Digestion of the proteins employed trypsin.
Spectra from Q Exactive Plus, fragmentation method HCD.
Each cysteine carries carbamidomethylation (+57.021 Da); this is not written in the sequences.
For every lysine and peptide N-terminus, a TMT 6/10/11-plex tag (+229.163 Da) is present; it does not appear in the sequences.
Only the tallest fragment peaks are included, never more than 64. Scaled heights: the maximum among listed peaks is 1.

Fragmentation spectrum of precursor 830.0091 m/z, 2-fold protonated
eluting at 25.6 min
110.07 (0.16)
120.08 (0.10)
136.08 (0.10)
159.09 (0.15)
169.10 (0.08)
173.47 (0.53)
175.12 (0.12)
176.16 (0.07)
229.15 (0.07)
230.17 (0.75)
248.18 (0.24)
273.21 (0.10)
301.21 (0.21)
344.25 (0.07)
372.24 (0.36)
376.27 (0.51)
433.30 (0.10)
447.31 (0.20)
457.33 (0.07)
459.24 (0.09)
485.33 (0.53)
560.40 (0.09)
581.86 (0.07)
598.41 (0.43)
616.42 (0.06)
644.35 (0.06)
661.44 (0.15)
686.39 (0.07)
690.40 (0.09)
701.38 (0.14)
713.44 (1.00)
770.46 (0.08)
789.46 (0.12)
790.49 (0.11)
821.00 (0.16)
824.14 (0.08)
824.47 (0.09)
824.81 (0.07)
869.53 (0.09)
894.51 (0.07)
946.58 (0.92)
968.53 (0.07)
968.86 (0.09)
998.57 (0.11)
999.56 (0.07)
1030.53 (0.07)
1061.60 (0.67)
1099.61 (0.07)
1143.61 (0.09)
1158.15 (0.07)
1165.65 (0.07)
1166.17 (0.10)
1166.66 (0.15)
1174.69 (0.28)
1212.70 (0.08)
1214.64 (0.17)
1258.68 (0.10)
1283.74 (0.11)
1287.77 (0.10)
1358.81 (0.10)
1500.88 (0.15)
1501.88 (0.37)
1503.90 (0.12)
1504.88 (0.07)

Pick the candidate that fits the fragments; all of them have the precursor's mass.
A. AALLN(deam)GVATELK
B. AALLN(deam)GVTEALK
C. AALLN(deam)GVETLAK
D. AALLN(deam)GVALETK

The answer is AALLN(deam)GVETLAK, option C.

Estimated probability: 99%
Assignments:
713.44  b5
946.58  y7
230.17  tag ion
1061.60  y8
485.33  b3
376.27  y1
598.41  b4
372.24  b2
1174.69  y9
301.21  b1
447.31  y2
821.00  precursor-H2O²⁺
661.44  y4
1283.74  b11
790.49  y5
998.57  b8
273.21  a1
1287.77  y10
1358.81  y11
560.40  y3
869.53  b7
770.46  b6
1212.70  b10
1099.61  b9
344.25  a2
457.33  a3